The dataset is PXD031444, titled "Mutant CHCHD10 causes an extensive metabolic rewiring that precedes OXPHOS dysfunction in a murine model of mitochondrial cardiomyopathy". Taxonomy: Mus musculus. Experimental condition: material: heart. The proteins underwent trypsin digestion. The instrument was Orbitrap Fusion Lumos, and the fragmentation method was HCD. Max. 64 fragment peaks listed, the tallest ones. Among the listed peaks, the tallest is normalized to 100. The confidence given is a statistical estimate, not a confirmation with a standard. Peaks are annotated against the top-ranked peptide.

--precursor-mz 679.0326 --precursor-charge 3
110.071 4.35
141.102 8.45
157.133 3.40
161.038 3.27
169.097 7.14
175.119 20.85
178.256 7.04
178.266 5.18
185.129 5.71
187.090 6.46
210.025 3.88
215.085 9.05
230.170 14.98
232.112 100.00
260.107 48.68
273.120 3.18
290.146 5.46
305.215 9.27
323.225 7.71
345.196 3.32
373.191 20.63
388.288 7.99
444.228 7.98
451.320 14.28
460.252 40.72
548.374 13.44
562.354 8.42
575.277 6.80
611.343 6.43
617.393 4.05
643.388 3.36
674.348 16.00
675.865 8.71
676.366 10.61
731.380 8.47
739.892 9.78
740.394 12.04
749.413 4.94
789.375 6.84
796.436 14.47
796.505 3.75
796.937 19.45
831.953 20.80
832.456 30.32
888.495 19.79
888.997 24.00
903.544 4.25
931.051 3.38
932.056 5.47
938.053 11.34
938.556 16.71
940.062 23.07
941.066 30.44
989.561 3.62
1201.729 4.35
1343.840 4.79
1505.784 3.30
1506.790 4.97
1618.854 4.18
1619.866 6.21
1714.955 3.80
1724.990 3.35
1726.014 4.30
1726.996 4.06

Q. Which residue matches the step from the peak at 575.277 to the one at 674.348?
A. The spacing of 99.071 matches valine (V), whose residue mass is 99.068.

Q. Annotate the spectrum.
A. y1 175.119, y2 290.146, y4 460.252, y5 575.277, y6 674.348, y7 789.375, y8^2 611.343, y9^2 675.865, y10^2 739.892, y11^2 796.436, y12^2 831.953, y13^2 888.495, b2 260.107, b3 373.191, b4 444.228, y2-NH3 273.120, y10-NH3^2 731.380, a2 232.112, a3 345.196, int. IA-CO 157.133, int. IA 185.129, int. EK[+304.2071] 562.354, cleaved tag 305.215, y9^2 iso1 676.366, y10^2 iso1 740.394, y11^2 iso1 796.937, y12^2 iso1 832.456, y13^2 iso1 888.997

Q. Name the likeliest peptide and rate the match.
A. C[+57.0215]VIALQEK[+304.2071]DVDGLDR (near certain)